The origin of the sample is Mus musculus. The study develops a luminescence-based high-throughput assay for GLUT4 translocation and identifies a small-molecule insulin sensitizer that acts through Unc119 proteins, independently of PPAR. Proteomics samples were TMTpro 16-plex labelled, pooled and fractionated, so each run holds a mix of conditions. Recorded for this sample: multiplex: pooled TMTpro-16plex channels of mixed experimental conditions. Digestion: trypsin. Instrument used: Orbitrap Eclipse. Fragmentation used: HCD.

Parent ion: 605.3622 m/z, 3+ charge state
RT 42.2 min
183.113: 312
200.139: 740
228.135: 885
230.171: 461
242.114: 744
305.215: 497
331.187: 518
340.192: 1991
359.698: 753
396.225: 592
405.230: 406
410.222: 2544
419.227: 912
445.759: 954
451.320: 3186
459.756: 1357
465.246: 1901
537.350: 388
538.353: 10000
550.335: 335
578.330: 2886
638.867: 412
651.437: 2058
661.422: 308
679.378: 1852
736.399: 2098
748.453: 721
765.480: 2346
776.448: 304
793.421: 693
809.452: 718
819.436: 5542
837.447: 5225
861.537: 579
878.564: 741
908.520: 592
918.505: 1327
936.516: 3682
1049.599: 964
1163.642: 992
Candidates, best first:
#1 (+304.21)-C(+57.02)ITGTVLNISK(+304.21), probability 99%
Chemical formula: C67[13C]14H142N16[15N]4O23S
Calculated mass: 1813.0629 Da
Bonds covered: 10 of 10
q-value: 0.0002
Protein match: Ribosomal L1 domain-containing protein 1 (Rsl1d1, Q8BVY0)
Species: Mus musculus
Measured neutral mass: 1813.065 Da
Ion assignments:
| m/z | ion |
|---|---|
| 200.139 | int LN-CO |
| 228.135 | int LN |
| 305.215 | whole tag |
| 451.320 | y1 |
| 465.246 | b1 |
| 538.353 | y2 |
| 550.335 | a2 |
| 578.330 | b2 |
| 651.437 | y3 |
| 679.378 | b3 |
| 736.399 | b4 |
| 748.453 | y4-NH3 |
| 765.480 | y4 |
| 809.452 | a5 |
| 819.436 | b5-H2O |
| 837.447 | b5 |
| 861.537 | y5-NH3 |
| 878.564 | y5 |
| 908.520 | a6 |
| 918.505 | b6-H2O |
| 936.516 | b6 |
| 1049.599 | b7 |
| 1163.642 | b8 |